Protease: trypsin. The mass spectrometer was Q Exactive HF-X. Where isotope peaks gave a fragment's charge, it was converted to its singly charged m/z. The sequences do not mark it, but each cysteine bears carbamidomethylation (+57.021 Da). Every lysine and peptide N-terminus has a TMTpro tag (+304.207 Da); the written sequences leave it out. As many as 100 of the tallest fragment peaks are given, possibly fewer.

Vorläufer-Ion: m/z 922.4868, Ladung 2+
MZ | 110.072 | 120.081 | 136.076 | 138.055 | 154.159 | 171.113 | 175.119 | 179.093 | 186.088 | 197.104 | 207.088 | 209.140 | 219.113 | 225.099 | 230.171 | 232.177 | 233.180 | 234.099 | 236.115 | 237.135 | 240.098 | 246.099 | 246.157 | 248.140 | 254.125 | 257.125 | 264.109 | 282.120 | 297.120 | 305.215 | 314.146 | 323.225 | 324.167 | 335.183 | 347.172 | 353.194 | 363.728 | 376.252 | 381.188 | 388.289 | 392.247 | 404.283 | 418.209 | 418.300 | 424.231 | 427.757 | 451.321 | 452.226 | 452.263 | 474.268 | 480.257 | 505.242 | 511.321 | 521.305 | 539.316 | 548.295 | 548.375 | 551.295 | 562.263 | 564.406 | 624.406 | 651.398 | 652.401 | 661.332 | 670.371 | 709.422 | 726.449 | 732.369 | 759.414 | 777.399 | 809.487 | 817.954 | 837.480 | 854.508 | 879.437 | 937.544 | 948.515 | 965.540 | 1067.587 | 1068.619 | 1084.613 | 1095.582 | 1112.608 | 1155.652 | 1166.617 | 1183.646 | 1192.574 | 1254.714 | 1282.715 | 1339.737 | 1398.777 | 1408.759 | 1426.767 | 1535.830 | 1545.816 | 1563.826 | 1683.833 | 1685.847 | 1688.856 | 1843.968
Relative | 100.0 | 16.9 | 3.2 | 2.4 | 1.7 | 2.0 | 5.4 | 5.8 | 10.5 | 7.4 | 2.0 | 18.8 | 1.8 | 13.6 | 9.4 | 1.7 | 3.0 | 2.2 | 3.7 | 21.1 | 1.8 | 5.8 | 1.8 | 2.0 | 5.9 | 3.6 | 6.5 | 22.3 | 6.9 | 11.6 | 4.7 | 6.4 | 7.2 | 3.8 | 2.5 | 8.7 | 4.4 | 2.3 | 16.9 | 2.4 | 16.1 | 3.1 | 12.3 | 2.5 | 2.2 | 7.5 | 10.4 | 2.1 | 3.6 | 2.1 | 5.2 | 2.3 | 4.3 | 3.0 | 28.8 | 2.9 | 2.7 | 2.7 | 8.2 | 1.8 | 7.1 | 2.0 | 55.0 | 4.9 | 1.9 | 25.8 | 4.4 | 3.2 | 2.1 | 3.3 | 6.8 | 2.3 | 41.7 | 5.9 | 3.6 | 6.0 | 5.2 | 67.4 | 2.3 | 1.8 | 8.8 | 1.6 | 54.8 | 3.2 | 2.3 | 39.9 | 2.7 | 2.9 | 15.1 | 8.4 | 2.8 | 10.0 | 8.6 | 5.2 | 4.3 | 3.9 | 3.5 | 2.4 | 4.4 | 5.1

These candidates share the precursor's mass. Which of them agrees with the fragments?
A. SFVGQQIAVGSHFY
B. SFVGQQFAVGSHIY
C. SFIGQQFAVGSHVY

Candidate C: SFIGQQFAVGSHVY. b and y ions matched to peaks: 2 for A, 2 for B and 19 for C.

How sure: almost certain
Fragment matches: imm(H) = 110.072, imm(F) = 120.081, imm(Y) = 136.076, int. IG = 171.113, int. GQ = 186.088, int. SH-CO = 197.104, int. SH-H2O = 207.088, int. HV-CO = 209.140, int. FA = 219.113, int. SH = 225.099, int. HV = 237.135, int. QQ = 257.125, int. GSH-H2O = 264.109, int. GSH = 282.120, tag ion = 305.215, int. GQQ = 314.146, int. SHV = 324.167, int. QFA = 347.172, int. VGSH = 381.188, b1 = 392.247, y3 = 418.209, y4 = 505.242, a2 = 511.321, b2-H2O = 521.305, b2 = 539.316, y5 = 562.263, a3 = 624.406, b3 = 652.401, y6 = 661.332, b4 = 709.422, y7 = 732.369, a5 = 809.487, b5 = 837.480, y8 = 879.437, a6 = 937.544, b6-NH3 = 948.515, b6 = 965.540, a7 = 1084.613, b7-NH3 = 1095.582, b7 = 1112.608, a8 = 1155.652, b8-NH3 = 1166.617, b8 = 1183.646, y11 = 1192.574, a9 = 1254.714, b9 = 1282.715, b10 = 1339.737, a11 = 1398.777, b11-H2O = 1408.759, b11 = 1426.767, a12 = 1535.830, b12-H2O = 1545.816, b12 = 1563.826, parent = 1843.968